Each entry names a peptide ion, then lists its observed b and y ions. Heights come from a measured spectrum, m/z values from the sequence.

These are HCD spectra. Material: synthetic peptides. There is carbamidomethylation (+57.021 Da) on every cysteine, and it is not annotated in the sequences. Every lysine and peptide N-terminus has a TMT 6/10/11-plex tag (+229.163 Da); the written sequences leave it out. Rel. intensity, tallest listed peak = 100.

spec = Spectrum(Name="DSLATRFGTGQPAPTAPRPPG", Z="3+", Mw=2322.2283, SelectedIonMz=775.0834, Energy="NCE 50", peak_mz=[173.092, 270.145, 345.197, 426.246, 432.229, 437.253, 523.299, 545.313, 594.336, 616.350, 618.333, 682.362, 695.383, 717.398, 730.888, 766.407, 792.436, 863.473, 960.526], intensity=[100, 96, 37, 3, 34, 4, 11, 26, 6, 21, 4, 9, 4, 6, 2, 1, 5, 2, 4], annotation=["y2+", "y3+", "b1+", "y4+", "b2+", "b6++", "y5+", "b3+", "y6+", "b4+", "b10++", "b11++", "y7+", "b5+", "b12++", "b13++", "y8+", "y9+", "y10+"])

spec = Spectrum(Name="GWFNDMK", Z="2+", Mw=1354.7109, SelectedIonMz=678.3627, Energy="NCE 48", peak_mz=[287.192, 376.276, 473.271, 507.316, 620.339, 622.343, 734.382, 736.386, 849.409, 883.455, 980.450], intensity=[100, 36, 41, 45, 13, 7, 11, 7, 27, 4, 2], annotation=["b1+", "y1+", "b2+", "y2+", "b3+", "y3+", "b4+", "y4+", "b5+", "y5+", "b6+"])

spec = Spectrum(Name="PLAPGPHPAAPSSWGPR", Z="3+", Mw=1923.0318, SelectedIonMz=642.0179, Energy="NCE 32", peak_mz=[175.119, 272.172, 329.193, 393.698, 440.307, 450.269, 498.795, 511.344, 513.262, 534.314, 569.832, 602.305, 665.418, 689.337, 707.355, 762.471, 786.389, 857.426, 875.467, 899.530, 928.464, 1025.516], intensity=[11, 3, 2, 2, 14, 44, 4, 54, 9, 17, 15, 2, 100, 3, 7, 4, 36, 19, 2, 13, 14, 59], annotation=["y1+", "y2+", "y3+", "y7++", "b2+", "b7++", "b8++", "b3+", "y10++", "b9++", "b10++", "y5+", "b5+", "y6+", "y14++", "b6+", "y7+", "y8+", "b16++", "b7+", "y9+", "y10+"])

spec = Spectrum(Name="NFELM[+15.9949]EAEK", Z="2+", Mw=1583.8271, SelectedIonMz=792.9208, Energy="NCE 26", peak_mz=[344.213, 376.276, 491.282, 505.318, 576.355, 620.324, 621.318, 705.398, 733.408, 852.433, 880.444, 965.518, 1009.486, 1080.523, 1094.560, 1209.566, 1241.629], intensity=[72, 89, 47, 35, 73, 100, 28, 58, 61, 26, 19, 33, 27, 17, 20, 26, 26], annotation=["b1+", "y1+", "b2+", "y2+", "y3+", "b3+", "y8++", "y4+", "b4+", "y5+", "b5+", "y6+", "b6+", "b7+", "y7+", "b8+", "y8+"])

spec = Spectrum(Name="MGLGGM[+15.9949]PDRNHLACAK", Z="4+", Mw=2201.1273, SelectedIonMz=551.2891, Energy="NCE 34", peak_mz=[304.175, 339.694, 361.211, 376.276, 396.236, 400.227, 418.232, 447.313, 464.765, 470.921, 471.231, 508.925, 532.604, 580.791, 585.948, 588.338, 599.837, 607.344, 637.813, 645.359, 657.351, 678.381, 705.877, 706.342, 762.884, 791.465, 792.395, 798.403, 1004.474], intensity=[21, 6, 3, 41, 3, 2, 6, 57, 2, 11, 47, 20, 22, 2, 6, 5, 3, 84, 29, 34, 3, 78, 35, 100, 5, 3, 4, 6, 1], annotation=["y3++", "y4++", "b1+", "y1+", "y5++", "y8+++", "b2+", "y2+", "y6++", "y10+++", "b11+++", "b12+++", "b13+++", "b9++", "b14+++", "b4+", "y8++", "y3+", "b10++", "b5+", "y9++", "y4+", "y10++", "b11++", "b12++", "y5+", "b6+", "b13++", "b8+"])

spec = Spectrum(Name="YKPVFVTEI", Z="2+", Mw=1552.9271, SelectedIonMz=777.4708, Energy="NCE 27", peak_mz=[261.145, 362.192, 393.234, 473.810, 547.344, 596.878, 608.329, 647.402, 711.924, 750.491, 804.450, 946.613, 1093.681, 1161.708, 1192.749, 1293.797], intensity=[2, 5, 3, 7, 21, 59, 2, 48, 100, 7, 4, 4, 4, 1, 6, 2], annotation=["y2+", "y3+", "b1+", "b4++", "b5++", "b6++", "y5+", "b7++", "b8++", "b2+", "y7+", "b4+", "b5+", "y8+", "b6+", "b7+"])

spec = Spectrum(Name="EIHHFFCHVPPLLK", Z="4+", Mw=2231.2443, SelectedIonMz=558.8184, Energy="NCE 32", peak_mz=[350.252, 359.213, 373.711, 376.276, 398.778, 446.552, 447.245, 472.297, 479.575, 489.360, 511.926, 520.779, 600.795, 602.444, 609.356, 669.324, 699.497, 718.858, 746.415, 796.549, 812.455, 893.483, 1040.552, 1200.582], intensity=[19, 3, 6, 14, 100, 10, 7, 4, 5, 27, 2, 9, 27, 15, 14, 60, 40, 18, 8, 34, 2, 7, 7, 6], annotation=["y4++", "b1+", "b4++", "y1+", "y5++", "b8+++", "b5++", "b2+", "b9+++", "y2+", "b10+++", "b6++", "b7++", "y3+", "b3+", "b8++", "y4+", "b9++", "b4+", "y5+", "y11++", "b5+", "b6+", "b7+"])